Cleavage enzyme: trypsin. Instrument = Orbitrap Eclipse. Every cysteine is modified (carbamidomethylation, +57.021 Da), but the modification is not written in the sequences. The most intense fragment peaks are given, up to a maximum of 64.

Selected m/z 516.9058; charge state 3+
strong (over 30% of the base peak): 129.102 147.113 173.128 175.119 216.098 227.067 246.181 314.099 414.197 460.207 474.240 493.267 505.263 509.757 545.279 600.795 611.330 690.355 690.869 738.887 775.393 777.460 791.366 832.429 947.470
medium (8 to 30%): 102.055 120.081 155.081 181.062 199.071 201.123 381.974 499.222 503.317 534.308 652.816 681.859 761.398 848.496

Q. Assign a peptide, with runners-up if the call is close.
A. EDSQAAGEEEKEVK
P(correct): 0.99
Lower-ranked matches: none in contention

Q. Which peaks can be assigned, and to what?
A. 102.055 [a1], 129.102 [y1-H2O], 147.113 [y1], 227.067 [b2-H2O], 246.181 [y2], 314.099 [b3-H2O], 474.240 [y8++], 503.317 [y4], 509.757 [y9++], 545.279 [y10++], 600.795 [y11-NH3++], 652.816 [y12++], 761.398 [y6], 947.470 [y8]

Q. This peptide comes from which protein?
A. Aquarius, putative (TGME49_314410, S8G2P7), residues 2006 to 2019.

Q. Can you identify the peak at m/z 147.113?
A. mz=147.113; ion=y1; description=the last residue (K), charge 1+

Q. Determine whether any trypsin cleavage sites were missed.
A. n = 1; after K11.

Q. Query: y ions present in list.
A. y1, y2, y4, y6, y8, y9, y10 and y12.